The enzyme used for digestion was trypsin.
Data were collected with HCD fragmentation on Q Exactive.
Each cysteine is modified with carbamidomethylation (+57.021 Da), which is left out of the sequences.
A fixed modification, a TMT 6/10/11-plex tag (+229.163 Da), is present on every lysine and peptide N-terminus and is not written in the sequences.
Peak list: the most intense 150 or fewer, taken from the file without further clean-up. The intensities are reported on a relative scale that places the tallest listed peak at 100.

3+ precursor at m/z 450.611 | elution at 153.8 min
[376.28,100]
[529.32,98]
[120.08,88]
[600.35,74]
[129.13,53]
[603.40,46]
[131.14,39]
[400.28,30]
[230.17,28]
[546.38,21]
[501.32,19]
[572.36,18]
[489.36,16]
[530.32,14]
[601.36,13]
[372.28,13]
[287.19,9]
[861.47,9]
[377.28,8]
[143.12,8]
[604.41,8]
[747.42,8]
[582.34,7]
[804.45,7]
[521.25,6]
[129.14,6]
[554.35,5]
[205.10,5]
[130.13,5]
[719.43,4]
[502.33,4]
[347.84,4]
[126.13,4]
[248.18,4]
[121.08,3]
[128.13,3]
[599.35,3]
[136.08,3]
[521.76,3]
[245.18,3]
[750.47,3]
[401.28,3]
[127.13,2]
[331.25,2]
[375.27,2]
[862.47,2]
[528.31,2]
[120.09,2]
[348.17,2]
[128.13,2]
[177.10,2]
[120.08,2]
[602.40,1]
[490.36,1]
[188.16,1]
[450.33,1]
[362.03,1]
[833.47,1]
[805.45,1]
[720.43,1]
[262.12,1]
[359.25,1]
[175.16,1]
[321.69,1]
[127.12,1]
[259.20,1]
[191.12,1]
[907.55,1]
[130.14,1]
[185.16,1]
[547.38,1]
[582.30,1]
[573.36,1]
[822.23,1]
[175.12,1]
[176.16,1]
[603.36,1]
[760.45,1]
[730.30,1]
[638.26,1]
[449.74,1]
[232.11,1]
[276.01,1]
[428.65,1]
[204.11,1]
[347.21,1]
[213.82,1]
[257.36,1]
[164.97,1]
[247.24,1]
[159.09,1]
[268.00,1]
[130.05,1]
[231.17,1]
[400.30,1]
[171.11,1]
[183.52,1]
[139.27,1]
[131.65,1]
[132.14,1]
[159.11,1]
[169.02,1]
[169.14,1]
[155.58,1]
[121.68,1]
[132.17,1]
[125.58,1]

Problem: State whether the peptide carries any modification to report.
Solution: The answer is no.

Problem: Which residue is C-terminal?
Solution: Lysine, K.

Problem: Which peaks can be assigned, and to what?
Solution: 120.08 [imm F], 121.08 [imm F isotope], 126.13 [tag reporter], 127.12 [tag reporter], 127.13 [tag reporter], 128.13 [tag reporter], 128.13 [tag reporter], 129.13 [tag reporter], 129.14 [tag reporter], 130.13 [tag reporter], 130.14 [tag reporter], 131.14 [tag reporter], 132.14 [tag reporter isotope], 143.12 [internal-GL-CO], 171.11 [internal-GL], 177.10 [internal-FG-CO], 205.10 [internal-FG], 230.17 [cleaved tag], 231.17 [cleaved tag isotope], 245.18 [y2²⁺], 259.20 [a1], 262.12 [internal-FGG], 287.19 [b1], 359.25 [y1-NH3], 372.28 [a2], 376.28 [y1], 377.28 [y1 isotope], 400.28 [b2], 401.28 [b2 isotope], 489.36 [y2], 490.36 [y2 isotope], 501.32 [a3], 502.33 [a3 isotope], 529.32 [b3], 530.32 [b3 isotope], 546.38 [y3], 547.38 [y3 isotope], 572.36 [a4], 573.36 [a4 isotope], 582.34 [b4-H2O], 600.35 [b4], 601.36 [b4 isotope], 603.40 [y4], 604.41 [y4 isotope], 719.43 [a5], 720.43 [a5 isotope], 747.42 [b5], 750.47 [y5], 804.45 [b6], 805.45 [b6 isotope], 833.47 [a7], 861.47 [b7], 862.47 [b7 isotope]

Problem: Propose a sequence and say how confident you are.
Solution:
#1 GLEAFGGLK (99%)

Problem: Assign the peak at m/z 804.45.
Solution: mz=804.45; ion=b6; description=the first 6 residues (GLEAFG), charge 1+

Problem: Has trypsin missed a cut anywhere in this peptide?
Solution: None were missed.